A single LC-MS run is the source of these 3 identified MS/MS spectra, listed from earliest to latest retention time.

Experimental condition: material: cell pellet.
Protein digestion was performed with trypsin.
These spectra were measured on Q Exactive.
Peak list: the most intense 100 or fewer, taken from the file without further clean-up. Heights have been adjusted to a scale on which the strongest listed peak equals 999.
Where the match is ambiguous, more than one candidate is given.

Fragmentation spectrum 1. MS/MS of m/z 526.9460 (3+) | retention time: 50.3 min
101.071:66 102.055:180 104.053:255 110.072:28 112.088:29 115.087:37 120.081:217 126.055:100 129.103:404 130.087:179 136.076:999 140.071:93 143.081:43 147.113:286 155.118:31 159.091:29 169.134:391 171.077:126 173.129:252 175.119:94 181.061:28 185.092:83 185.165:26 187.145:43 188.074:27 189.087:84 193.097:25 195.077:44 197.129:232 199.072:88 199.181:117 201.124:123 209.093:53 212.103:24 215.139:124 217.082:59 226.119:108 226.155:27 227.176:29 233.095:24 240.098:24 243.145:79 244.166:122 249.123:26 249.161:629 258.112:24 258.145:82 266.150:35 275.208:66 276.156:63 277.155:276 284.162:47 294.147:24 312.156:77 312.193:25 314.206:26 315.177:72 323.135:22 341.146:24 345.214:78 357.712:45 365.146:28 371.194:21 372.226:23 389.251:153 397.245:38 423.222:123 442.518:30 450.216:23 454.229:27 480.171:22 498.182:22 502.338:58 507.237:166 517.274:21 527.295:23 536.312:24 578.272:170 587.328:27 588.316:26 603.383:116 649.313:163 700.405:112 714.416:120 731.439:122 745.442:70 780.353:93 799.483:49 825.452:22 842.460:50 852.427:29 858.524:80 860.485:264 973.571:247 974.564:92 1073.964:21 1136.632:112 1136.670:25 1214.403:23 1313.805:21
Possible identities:
* M(ox)KPTLLVMAAGMGSR [very likely]
Explained intensity: 12%
Protein match: Nucleotidyl transferase domain-containing protein (FUT82_15020, A0A0B7GYW3)
Interpreted peaks: imm. M at 104.05 | imm. R-NH3 at 112.09 | y1 at 175.12 | y4 at 450.22 | y5 at 507.24 | y6 at 578.27 | b5 at 587.33 | y7 at 649.31 | b6 at 700.41 | y8 at 780.35 | b7 at 799.48
Probably co-isolated: ESILYLEQTLNKK/3 at m/z 526.97, with y1 at 147.11 | b2 at 217.08 | y2 at 275.21 | y3 at 389.25 | y4 at 502.34 | y5 at 603.38 | y7 at 860.49 | y8 at 973.57 | y9 at 1136.63

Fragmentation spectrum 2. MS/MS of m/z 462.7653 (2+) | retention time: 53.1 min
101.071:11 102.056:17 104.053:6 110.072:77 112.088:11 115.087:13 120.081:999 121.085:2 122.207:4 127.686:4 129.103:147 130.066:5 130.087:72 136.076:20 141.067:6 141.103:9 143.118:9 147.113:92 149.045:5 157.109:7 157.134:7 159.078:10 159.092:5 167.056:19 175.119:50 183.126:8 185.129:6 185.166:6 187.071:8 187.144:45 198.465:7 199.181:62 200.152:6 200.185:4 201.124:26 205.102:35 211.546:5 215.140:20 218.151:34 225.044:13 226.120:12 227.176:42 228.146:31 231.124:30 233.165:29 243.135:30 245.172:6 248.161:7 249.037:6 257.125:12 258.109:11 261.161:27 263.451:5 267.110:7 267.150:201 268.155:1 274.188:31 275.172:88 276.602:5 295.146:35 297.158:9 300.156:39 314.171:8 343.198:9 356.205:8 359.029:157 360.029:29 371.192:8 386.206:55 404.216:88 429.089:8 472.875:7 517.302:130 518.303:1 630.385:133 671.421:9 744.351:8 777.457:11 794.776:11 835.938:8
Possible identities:
* FFILEGAK [near certain]
Explained intensity: 75%
Protein match: CpXC domain-containing protein (FUT82_12245, A0A0B7GRJ7)
Interpreted peaks: imm. E at 102.06 | imm. F at 120.08 | imm. F isotope at 121.09 | y1-H2O at 129.10 | y1-NH3 at 130.09 | y1 at 147.11 | int EG-CO at 159.08 | int EG at 187.07 | int IL-CO at 199.18 | int IL-CO isotope at 200.19 | y2-NH3 at 201.12 | int LE-CO at 215.14 | y2 at 218.15 | int IL at 227.18 | int FI-CO at 233.17 | int LE at 243.14 | int EGA at 258.11 | int FI at 261.16 | a2 at 267.15 | a2 isotope at 268.16 | y3 at 275.17 | b2 at 295.15 | int LEG at 300.16 | int LEGA at 371.19 | y4-H2O at 386.21 | y4 at 404.22 | y5 at 517.30 | y5 isotope at 518.30 | y6 at 630.39 | y7 at 777.46

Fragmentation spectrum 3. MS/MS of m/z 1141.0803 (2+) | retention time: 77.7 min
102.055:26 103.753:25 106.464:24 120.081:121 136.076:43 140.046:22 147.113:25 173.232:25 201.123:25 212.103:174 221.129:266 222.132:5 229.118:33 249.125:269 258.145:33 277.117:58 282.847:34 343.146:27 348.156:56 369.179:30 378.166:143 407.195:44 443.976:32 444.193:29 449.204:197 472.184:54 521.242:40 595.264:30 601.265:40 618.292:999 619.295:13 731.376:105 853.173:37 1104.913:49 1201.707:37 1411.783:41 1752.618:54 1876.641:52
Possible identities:
* TFEAVEGGIGDTLIFIPNMEK [very likely]
Explained intensity: 83%
Protein match: Putative sugar transporter subunit: ATP-binding component of ABC superfamily transporter (ycjV, A0A0B7H0P6)
Interpreted peaks: imm. E at 102.06 | imm. F at 120.08 | y1 at 147.11 | int VE-CO at 201.12 | int PN at 212.10 | a2 at 221.13 | a2 isotope at 222.13 | int VE at 229.12 | b2 at 249.13 | y2-H2O at 258.15 | int FE at 277.12 | int PNM at 343.15 | int FEA at 348.16 | b3 at 378.17 | y3 at 407.20 | b4 at 449.20 | int PNME at 472.18 | y4 at 521.24 | y5-NH3 at 601.27 | y5 at 618.29 | y5 isotope at 619.30 | y6 at 731.38